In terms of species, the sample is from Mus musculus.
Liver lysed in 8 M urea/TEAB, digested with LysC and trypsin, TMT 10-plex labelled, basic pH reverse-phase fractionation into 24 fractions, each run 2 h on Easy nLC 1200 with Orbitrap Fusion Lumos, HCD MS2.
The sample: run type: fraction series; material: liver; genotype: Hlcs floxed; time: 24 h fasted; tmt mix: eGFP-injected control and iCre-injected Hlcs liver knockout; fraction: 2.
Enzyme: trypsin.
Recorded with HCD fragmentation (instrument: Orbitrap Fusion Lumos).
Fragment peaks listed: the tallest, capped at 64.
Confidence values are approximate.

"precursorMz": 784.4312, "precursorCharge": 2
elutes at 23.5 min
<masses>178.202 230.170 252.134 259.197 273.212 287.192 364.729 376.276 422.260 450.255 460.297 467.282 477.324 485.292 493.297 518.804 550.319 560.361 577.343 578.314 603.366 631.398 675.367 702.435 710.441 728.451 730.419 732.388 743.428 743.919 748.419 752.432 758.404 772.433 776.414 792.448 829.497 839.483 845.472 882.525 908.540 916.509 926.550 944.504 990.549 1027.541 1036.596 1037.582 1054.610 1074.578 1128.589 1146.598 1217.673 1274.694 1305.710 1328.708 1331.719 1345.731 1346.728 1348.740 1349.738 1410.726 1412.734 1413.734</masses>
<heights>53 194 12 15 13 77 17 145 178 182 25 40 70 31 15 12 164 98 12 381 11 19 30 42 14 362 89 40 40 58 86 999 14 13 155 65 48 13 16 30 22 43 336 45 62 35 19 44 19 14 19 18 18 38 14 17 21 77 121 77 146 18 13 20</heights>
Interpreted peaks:
376.276	y1
477.324	y2
792.448	y5
990.549	y7
287.192	b1
450.255	b2
578.314	b3
675.367	b4
776.414	b5
944.504	b7
460.297	y2-NH3
560.361	y3-CH4SO
631.398	y4-CH4SO
728.451	y5-CH4SO
829.497	y6-CH4SO
926.550	y7-CH4SO
1054.610	y8-CH4SO
1217.673	y9-CH4SO
758.404	b5-H2O
1027.541	b8-CH4SO
1128.589	b9-CH4SO
259.197	a1
422.260	a2
550.319	a3
748.419	a5
916.509	a7
752.432	precursor-CH4SO++
230.170	whole tag
Assignment: (tmt)-GYQPTPAM(ox)TK(tmt) 99%
Chemical formula: C64[13C]8H116N14[15N]2O20S | Mass error: -0.2 ppm | Backbone bonds with an ion: 8 of 9 | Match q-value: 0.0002 | Organism: Mus musculus | Residues the ladder does not order: P6-A7